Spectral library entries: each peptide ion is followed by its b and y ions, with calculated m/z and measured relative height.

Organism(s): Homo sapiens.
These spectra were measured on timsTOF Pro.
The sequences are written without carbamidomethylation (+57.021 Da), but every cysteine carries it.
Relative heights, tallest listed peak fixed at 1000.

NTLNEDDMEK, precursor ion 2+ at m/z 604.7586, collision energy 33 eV
	216.098 1000 = b2+
	637.250 626 = y5+
	766.292 634 = y6+
	802.321 545 = b7+
	880.335 902 = y7+
	993.419 374 = y8+

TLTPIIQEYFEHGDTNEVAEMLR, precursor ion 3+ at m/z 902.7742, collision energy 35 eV
	215.139 822 = b2+
	316.187 559 = b3+
	718.392 687 = y6+
	896.509 898 = b8+
	1034.458 839 = y17++
	1044.500 517 = b18++
	1080.018 678 = b19++
	1091.000 669 = y18++
	1144.540 941 = b20++
	1196.068 1000 = y20++
	1246.592 534 = y21++

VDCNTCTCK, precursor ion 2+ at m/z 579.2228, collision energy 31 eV
	568.222 1000 = y4+
	590.224 368 = b5+
	669.269 399 = y5+
	783.312 565 = y6+
	943.343 223 = y7+
	1058.370 617 = y8+

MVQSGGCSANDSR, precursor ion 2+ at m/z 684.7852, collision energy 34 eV
	359.175 1000 = b3+
	491.221 437 = y4+
	562.258 597 = y5+
	649.290 630 = y6+
	807.312 529 = b8+
	809.321 824 = y7+
	866.342 613 = y8+
	923.364 857 = y9+
	992.392 613 = b10+
	1010.396 563 = y10+
	1138.454 563 = y11+

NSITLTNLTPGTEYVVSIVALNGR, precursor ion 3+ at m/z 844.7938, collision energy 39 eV
	459.267 1000 = y4+
	530.305 906 = y5+
	629.373 684 = y6+
	630.346 368 = b6+
	742.457 581 = y7+
	744.389 402 = b7+
	829.489 958 = y8+
	857.473 786 = b8+
	928.557 975 = y9+
	958.520 453 = b9+
	1027.626 607 = y10+
	1190.689 632 = y11+

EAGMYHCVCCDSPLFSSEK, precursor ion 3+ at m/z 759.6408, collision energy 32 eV
	450.219 919 = y4+
	474.689 1000 = b8++
	585.261 980 = y10++
	597.288 711 = y5+
	692.233 926 = b11++
	710.372 671 = y6+
	735.749 537 = b12++
	794.826 618 = y13++
	807.425 255 = y7+
	894.457 456 = y8+
	944.887 645 = y15++
	948.370 423 = b8+
	1009.484 631 = y9+
	1038.918 570 = y17++
	1169.514 557 = y10+

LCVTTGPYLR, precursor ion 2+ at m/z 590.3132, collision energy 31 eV
	274.122 1000 = b2+
	474.238 669 = b4+
	548.319 444 = y4+
	605.341 481 = y5+
	706.388 850 = y6+
	807.436 805 = y7+
	906.504 624 = y8+
	1066.535 594 = y9+

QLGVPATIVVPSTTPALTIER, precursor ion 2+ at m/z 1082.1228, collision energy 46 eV
	299.171 652 = b3+
	398.240 759 = b4+
	518.293 348 = y4+
	566.330 393 = b6+
	667.377 1000 = b7+
	799.467 589 = y7+
	879.530 777 = b9+
	978.598 438 = b10+
	1001.563 455 = y9+
	1185.647 652 = y11+
	1383.784 312 = y13+